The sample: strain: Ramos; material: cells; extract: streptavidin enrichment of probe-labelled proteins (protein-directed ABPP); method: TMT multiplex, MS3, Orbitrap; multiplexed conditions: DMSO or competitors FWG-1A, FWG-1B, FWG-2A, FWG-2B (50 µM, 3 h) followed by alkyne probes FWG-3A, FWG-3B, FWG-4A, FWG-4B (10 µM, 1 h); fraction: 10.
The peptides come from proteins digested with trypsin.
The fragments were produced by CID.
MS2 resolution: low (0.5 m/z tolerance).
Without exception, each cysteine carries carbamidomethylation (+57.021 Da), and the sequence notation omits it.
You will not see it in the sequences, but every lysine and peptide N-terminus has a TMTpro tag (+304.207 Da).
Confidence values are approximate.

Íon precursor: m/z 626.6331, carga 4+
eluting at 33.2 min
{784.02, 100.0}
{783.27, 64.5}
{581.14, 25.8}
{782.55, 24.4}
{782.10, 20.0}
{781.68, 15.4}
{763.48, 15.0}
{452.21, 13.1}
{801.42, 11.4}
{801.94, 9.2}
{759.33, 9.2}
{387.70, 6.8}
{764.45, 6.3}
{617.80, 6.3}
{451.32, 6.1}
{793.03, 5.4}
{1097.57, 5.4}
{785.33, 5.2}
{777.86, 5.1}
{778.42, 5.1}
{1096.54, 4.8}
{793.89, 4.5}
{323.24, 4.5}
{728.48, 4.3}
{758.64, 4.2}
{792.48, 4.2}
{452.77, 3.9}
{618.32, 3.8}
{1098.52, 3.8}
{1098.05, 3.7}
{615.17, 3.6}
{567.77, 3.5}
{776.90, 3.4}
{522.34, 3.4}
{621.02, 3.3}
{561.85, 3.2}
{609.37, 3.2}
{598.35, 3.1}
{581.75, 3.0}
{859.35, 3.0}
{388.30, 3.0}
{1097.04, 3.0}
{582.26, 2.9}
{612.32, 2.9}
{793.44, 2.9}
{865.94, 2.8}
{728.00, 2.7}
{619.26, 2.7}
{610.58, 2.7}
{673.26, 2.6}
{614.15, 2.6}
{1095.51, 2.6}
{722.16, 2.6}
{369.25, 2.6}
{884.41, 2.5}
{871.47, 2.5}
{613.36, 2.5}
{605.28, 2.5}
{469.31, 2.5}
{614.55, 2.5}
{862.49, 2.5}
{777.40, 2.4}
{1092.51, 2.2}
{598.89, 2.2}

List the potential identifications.
KAENAWKPSQK (confidence 95%)

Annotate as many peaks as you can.
- y1, 451.32
- b7(3+), 581.14
- y4, 763.48
- y4+i, 764.45
- y8(2+), 784.02

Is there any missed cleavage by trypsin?
1, located after K1.

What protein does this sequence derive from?
Eukaryotic translation initiation factor 4 gamma 3 (EIF4G3, O43432), residues 728 to 738.